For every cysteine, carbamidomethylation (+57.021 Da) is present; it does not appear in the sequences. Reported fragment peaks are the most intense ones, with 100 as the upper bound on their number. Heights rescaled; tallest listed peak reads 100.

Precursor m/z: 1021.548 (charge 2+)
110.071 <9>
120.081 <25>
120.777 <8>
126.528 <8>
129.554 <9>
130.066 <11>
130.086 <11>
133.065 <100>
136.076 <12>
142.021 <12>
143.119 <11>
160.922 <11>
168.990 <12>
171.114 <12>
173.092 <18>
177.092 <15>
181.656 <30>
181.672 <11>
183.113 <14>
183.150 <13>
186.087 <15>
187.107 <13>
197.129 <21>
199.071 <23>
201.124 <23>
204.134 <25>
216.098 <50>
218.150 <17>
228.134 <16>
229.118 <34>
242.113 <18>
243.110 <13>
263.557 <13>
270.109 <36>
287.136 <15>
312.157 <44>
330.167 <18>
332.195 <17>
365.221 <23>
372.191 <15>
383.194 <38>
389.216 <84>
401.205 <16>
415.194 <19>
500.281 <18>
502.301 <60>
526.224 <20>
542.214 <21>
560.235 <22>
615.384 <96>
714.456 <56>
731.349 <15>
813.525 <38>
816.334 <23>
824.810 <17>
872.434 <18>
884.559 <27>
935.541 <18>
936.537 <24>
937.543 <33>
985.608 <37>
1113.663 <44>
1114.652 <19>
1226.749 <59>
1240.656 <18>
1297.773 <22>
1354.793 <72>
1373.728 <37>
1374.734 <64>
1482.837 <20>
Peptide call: TNADSAQGALQTAVVLLGQGK
Match probability: 99%
Mods: none; Calculated monoisotopic mass: 2041.0804 Da; Share of listed intensity explained: 49%; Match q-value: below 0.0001; From protein: 1-acylglycerol-3-phosphate O-acyltransferase (Rv2182c, O53516); Protein positions: 92-112
Peak labels: 130.086 = y1-NH3, 143.119 = internal AV-CO, 171.114 = internal AV, 173.092 = internal TA, 186.087 = internal NA, 187.107 = y2-NH3, 199.071 = b2-NH3, 204.134 = y2, 216.098 = b2, 243.110 = internal GQG, 270.109 = b3-NH3, 287.136 = b3, 332.195 = y3, 372.191 = y4-NH3, 389.216 = y4, 502.301 = y5, 542.214 = b6-H2O, 560.235 = b6, 615.384 = y6, 714.456 = y7, 813.525 = y8, 884.559 = y9, 985.608 = y10, 1113.663 = y11, 1226.749 = y12, 1297.773 = y13, 1354.793 = y14

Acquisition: Derived from Mycobacterium tuberculosis H37Rv. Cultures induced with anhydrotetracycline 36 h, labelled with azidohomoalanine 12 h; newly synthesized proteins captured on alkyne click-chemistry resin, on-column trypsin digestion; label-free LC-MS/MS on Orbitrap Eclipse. Protein digestion was performed with trypsin. Instrument: Orbitrap Eclipse.